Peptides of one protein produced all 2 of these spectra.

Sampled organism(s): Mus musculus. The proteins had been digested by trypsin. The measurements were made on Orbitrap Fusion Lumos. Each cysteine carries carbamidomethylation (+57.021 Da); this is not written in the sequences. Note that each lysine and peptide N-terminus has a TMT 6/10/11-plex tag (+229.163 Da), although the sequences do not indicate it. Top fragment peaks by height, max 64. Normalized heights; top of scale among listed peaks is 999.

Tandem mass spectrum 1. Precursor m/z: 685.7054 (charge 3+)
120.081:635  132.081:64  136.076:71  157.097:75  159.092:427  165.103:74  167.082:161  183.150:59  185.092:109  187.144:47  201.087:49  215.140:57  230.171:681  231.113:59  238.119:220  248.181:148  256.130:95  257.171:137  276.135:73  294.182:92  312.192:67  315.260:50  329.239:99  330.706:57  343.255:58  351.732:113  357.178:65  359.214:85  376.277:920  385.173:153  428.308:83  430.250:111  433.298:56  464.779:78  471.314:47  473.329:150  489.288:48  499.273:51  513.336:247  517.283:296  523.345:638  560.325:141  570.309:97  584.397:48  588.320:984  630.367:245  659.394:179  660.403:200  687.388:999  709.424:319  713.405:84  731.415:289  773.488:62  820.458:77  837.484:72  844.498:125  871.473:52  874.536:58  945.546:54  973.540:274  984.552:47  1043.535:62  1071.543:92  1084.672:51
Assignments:
mz,ion
120.081,Imm-F
157.097,int PS-CO
159.092,Imm-W
167.082,int PS-H2O
185.092,int PS
201.087,int AE
230.171,whole tag
238.119,int PSA-H2O
256.130,int PSA
276.135,int FQ
359.214,b1+
376.277,y1+
385.173,int PSAE
430.250,b2+
489.288,a3+
499.273,b3-H2O+
517.283,b3+
523.345,y2+
560.325,a4+
570.309,b4-H2O+
588.320,b4+
659.394,a5+
687.388,b5+
709.424,y3+
820.458,y4-NH3+
837.484,y4+
871.473,b7+
984.552,y5+
Top hit: EASAVPSAEFQWFK, 99%

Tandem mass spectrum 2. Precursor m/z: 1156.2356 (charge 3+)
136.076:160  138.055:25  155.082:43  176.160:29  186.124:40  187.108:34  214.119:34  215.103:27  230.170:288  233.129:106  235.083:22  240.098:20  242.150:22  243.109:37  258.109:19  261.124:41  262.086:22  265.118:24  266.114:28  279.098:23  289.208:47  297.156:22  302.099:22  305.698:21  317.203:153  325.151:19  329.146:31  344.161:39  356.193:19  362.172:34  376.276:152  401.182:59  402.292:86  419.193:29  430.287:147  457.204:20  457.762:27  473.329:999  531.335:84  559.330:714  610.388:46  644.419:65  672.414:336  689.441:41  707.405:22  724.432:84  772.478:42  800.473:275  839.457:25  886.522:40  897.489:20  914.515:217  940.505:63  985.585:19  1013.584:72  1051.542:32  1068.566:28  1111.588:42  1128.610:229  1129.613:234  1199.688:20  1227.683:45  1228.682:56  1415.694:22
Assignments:
mz,ion
136.076,Imm-Y
155.082,int GP
186.124,int NV-CO
187.108,int SV
214.119,int NV
215.103,int VD
230.170,whole tag
233.129,int PY-CO
242.150,int IQ
243.109,int QN
261.124,int PY
262.086,int TC
265.118,int YT
279.098,int YD
289.208,a1+
302.099,int DEG
305.698,y3++
317.203,b1+
329.146,int NVD
344.161,int PYT-H2O
356.193,int IQN
362.172,int PYT
376.276,y1+
402.292,a2+
419.193,int GPYT
430.287,b2+
457.204,int QNVD
473.329,y2+
531.335,a3+
559.330,b3+
610.388,y3+
644.419,a4+
672.414,b4+
707.405,y4-NH3+
724.432,y4+
772.478,a5+
800.473,b5+
839.457,y5+
886.522,a6+
897.489,b6-NH3+
914.515,b6+
940.505,y6+
985.585,a7+
1013.584,b7+
1051.542,y7-NH3+
1068.566,y7+
1111.588,b8-NH3+
1128.610,b8+
1129.613,b8+ isotope
1199.688,a9+
1227.683,b9+
1228.682,b9+ isotope
Top hit: SIEIQNVDVYDEGPYTCSVQTDNHPK, 99%

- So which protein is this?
  Neurotrimin (Ntm, Q99PJ0).

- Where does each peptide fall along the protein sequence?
  SIEIQNVDVYDEGPYTCSVQTDNHPK (99-124), EASAVPSAEFQWFK (244-257).

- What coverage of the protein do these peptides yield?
  40 of the 344 residues, or 12%.